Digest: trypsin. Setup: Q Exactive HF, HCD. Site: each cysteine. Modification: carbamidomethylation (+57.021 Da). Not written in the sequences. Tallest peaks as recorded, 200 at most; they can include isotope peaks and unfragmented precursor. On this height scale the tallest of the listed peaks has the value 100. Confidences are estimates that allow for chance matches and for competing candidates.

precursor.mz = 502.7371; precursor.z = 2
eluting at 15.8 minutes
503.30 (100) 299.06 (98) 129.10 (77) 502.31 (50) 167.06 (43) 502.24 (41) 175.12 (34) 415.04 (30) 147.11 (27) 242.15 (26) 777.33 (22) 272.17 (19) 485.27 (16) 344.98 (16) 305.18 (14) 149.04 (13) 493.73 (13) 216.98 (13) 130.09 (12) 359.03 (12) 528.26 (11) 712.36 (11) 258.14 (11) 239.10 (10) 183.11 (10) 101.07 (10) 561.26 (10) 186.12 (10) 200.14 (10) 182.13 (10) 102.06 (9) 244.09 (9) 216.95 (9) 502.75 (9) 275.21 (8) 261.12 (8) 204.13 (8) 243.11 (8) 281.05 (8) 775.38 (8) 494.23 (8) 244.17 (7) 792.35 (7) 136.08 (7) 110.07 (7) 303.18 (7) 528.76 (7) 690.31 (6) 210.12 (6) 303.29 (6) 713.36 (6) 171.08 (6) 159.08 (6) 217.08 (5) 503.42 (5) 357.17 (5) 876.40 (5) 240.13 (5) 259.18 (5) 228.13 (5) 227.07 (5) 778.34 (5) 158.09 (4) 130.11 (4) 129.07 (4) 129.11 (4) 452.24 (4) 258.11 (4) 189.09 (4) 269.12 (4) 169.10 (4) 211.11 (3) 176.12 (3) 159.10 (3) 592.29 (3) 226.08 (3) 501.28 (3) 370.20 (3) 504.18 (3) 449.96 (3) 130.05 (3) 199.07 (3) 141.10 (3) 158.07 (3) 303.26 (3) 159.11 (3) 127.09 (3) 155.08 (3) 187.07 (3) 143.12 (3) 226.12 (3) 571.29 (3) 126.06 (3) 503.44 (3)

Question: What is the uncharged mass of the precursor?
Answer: The calculation (m/z − 1.00728) × 2 returns 1003.460 Da.

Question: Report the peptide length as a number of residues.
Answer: Residues: 8.

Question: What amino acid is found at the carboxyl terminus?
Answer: Residue: arginine (R).

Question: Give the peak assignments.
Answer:
* 175.12 = y1
* 303.18 = y2
* 561.26 = y4
* 690.31 = y5
* 777.33 = y6
* 876.40 = y7
* 228.13 = b2
* 158.09 = y1-NH3
* 210.12 = b2-H2O
* 211.11 = b2-NH3
* 101.07 = a1
* 200.14 = a2
* 493.73 = precursor-H2O 2+
* 102.06 = immonium E
* 129.11 = immonium R
* 176.12 = y1 iso1
* 494.23 = precursor-H2O 2+ iso1
* 778.34 = y6 iso1

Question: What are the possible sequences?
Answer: QVSEEEQR (confidence 99%)